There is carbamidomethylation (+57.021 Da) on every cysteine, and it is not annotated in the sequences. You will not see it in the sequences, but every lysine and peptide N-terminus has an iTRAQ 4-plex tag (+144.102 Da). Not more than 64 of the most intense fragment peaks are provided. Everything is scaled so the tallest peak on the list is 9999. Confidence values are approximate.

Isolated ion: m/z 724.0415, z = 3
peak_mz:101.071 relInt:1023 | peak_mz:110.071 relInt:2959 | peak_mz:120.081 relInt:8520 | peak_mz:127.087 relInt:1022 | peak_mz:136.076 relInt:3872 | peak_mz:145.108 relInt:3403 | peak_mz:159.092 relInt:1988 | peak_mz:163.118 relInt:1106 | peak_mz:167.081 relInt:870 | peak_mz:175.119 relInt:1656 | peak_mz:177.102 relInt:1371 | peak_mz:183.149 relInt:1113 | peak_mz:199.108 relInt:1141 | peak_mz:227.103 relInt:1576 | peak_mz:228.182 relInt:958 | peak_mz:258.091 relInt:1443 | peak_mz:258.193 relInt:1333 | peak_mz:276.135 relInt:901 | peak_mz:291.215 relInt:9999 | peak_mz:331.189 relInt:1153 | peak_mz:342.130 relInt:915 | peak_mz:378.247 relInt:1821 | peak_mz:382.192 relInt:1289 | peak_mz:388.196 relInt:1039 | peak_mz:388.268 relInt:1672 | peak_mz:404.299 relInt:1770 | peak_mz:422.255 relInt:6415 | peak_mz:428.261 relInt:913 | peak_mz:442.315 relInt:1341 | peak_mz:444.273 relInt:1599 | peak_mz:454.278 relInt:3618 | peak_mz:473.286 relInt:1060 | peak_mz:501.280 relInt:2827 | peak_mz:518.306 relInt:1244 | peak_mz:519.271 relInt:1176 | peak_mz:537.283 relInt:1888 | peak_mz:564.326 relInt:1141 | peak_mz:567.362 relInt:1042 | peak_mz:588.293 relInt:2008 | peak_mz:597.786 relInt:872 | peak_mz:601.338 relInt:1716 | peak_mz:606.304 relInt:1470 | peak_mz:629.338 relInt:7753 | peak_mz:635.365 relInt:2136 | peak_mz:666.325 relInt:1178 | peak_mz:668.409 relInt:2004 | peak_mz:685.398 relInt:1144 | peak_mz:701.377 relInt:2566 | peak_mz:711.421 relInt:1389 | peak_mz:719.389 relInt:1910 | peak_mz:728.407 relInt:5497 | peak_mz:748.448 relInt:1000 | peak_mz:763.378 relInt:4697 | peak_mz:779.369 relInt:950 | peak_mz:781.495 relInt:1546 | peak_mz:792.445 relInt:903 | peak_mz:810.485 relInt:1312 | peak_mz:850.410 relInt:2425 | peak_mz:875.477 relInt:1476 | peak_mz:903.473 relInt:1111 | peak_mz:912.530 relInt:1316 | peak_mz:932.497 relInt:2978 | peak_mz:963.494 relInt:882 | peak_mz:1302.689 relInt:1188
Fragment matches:
| m/z | ion |
|---|---|
| 101.071 | imm Q |
| 120.081 | imm F |
| 145.108 | tag ion |
| 199.108 | internal PE-CO |
| 227.103 | internal PE |
| 276.135 | internal FQ |
| 291.215 | y1 |
| 342.130 | internal PED |
| 382.192 | y5++ |
| 388.196 | b2 |
| 422.255 | y2 |
| 473.286 | a3 |
| 501.280 | b3 |
| 519.271 | y3-H2O |
| 537.283 | y3 |
| 629.338 | b4 |
| 666.325 | y4 |
| 728.407 | b5 |
| 763.378 | y5 |
| 850.410 | y6 |
| 875.477 | b6 |
| 932.497 | b7 |
| 963.494 | y7 |
| 1302.689 | b10-H2O |
Top candidate: ENLQVFGFQLSPEDMK, almost certain, 99%
Elemental formula: C92[13C]6H152N22[15N]2O29S | Calculated mass: 2169.1020 Da | Share of listed intensity explained: 53% | Bonds covered: 13 of 15 | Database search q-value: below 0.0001 | From protein: Aldo-keto reductase family 1 member C13 (Akr1c13, Q8VC28) | Residues: 279-294 | Taxon: Mus musculus | Residues the ladder does not order: E1-N2, F8-Q9

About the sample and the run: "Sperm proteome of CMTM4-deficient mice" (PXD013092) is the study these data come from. In terms of species, the sample is from Mus musculus. Conditions of this sample: material: sperm; itraq mix: Cmtm4 knockout and wild type. The protein sample was treated with trypsin for digestion. Instrument for these spectra: Q Exactive.